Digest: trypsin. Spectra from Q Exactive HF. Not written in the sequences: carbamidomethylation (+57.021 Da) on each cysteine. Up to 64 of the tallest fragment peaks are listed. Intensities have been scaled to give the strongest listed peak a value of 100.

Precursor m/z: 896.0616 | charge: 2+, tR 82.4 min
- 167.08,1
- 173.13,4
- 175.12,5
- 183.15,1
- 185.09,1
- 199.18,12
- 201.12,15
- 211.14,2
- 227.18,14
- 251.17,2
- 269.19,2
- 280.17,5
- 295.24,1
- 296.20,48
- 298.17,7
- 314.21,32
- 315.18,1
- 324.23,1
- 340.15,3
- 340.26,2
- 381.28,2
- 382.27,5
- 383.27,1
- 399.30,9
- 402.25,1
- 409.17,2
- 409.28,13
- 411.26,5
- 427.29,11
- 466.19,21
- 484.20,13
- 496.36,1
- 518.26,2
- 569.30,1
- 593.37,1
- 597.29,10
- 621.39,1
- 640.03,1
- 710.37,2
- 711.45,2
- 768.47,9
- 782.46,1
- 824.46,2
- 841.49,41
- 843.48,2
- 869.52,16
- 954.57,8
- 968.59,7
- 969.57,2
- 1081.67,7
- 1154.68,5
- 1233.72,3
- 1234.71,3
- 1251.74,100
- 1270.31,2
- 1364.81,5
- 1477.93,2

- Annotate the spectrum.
  175.12 [y1 +R]; 518.26 [y4 +SQQ]; 841.49 [y7 +PIL]; 954.57 [y8 +L]; 1154.68 [y10 +SL]; 1251.74 [y11 +P]; 1364.81 [y12 +L]; 201.12 [b2 +IS]; 314.21 [b3 +I]; 427.29 [b4 +I]; 824.46 [y7-NH3]; 1233.72 [y11-H2O]; 1234.71 [y11-NH3]; 296.20 [b3-H2O]; 409.28 [b4-H2O]; 173.13 [a2]; 399.30 [a4]; 167.08 [int(PS-H2O)]; 183.15 [int(LP-CO)]; 185.09 [int(PS)]; 199.18 [int(II-CO)]; 211.14 [int(LP)]; 227.18 [int(II)]; 280.17 [int(LPS-H2O)]; 298.17 [int(LPS)]; 340.26 [int(IIL)]; 411.26 [int(ILPS)]

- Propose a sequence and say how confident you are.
  * ISIILPSLLPILSQQR, probability 0.99

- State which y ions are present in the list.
  y1, y4, y7, y8, y10, y11 and y12.